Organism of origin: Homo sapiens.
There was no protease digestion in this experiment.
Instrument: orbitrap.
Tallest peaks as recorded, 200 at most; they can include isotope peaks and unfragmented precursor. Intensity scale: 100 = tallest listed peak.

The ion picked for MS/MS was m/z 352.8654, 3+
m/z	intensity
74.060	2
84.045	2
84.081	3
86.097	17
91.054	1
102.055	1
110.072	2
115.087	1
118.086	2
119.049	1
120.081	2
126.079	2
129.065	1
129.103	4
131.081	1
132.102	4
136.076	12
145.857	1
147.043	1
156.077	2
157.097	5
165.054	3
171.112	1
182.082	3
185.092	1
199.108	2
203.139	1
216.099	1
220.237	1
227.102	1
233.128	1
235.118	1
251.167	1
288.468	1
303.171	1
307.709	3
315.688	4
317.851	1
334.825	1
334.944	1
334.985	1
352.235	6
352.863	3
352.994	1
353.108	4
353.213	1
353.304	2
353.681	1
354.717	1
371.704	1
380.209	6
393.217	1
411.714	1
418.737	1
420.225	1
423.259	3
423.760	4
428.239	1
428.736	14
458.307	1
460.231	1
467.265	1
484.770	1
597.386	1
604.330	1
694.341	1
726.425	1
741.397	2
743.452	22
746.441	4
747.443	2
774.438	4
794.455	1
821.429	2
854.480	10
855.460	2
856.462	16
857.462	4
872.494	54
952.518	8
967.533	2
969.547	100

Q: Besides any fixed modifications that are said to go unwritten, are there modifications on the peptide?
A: No modifications to list.

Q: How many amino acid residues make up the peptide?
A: The peptide has 9 residues.

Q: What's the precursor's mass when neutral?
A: 1055.574 Da, where the mass equals 3 times (m/z − 1.00728).

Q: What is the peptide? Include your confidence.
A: SPEERVRAL
Probability correct: 99%
Could also be: none close

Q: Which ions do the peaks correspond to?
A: y(8) = 969.55, y(7) = 872.49, y(6) = 743.45, immonium L/I = 86.10, y(7)-H2O = 854.48, y(8)-NH3 = 952.52, a(2) = 157.10, y(1) = 132.10, parent^3+ = 352.86, y(5)^2+ = 307.71, y(7)-NH3 = 855.46, internal PE-CO = 199.11, immonium E-H2O = 84.05, y(6)-NH3 = 726.43, b(2) = 185.09, y(7)-NH3^2+ = 428.24, internal PE = 227.10, y(2) = 203.14, y(5)-NH3 = 597.39, y(4) = 458.31, immonium E = 102.06

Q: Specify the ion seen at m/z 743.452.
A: Ion: y(6). m/z: 743.452. Corresponds to the last 6 residues (ERVRAL), charge 1+.

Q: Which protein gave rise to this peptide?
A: AMSH-like protease (STAMBPL1, Q96FJ0), residues 25 to 33.

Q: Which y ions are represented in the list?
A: y1, y2, y4, y5, y6, y7 and y8.